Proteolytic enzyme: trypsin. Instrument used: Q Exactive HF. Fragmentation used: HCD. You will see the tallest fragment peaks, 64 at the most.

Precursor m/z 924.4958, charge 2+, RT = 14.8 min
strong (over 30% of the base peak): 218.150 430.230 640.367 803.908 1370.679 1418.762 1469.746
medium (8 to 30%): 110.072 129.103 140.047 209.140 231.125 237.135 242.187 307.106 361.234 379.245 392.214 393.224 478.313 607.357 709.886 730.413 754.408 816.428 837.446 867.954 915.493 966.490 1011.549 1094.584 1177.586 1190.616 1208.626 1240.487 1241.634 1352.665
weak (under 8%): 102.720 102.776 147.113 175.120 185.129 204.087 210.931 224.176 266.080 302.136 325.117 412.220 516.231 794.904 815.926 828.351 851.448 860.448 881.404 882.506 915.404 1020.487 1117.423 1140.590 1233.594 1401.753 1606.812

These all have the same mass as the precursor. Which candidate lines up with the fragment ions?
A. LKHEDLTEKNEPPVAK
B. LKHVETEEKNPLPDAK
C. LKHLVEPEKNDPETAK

B, LKHVETEEKNPLPDAK. b and y ions matched in the spectrum: 18 for A, 26 for B and 10 for C.

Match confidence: 0.99
Fragment matches:
ion	m/z
Imm-H	110.072
y1-H2O	129.103
y1	147.113
internal-HV-CO	209.140
y2	218.150
b2-H2O	224.176
internal-HV	237.135
b2	242.187
b3-H2O	361.234
b3	379.245
y4-H2O	412.220
y4	430.230
b4	478.313
b5	607.357
y6	640.367
b12(2+)	709.886
y7	754.408
y14-H2O(2+)	794.904
y14(2+)	803.908
b14(2+)	815.926
b14(2+) 13C	816.428
b7	837.446
b15(2+)	851.448
y15(2+)	867.954
y8	882.506
p-H2O(2+)	915.493
b8	966.490
y9	1011.549
b9	1094.584
y10	1140.590
b10-H2O	1190.616
b10	1208.626
y11	1241.634
y12-H2O	1352.665
y12	1370.679
b12	1418.762
y13	1469.746
y14	1606.812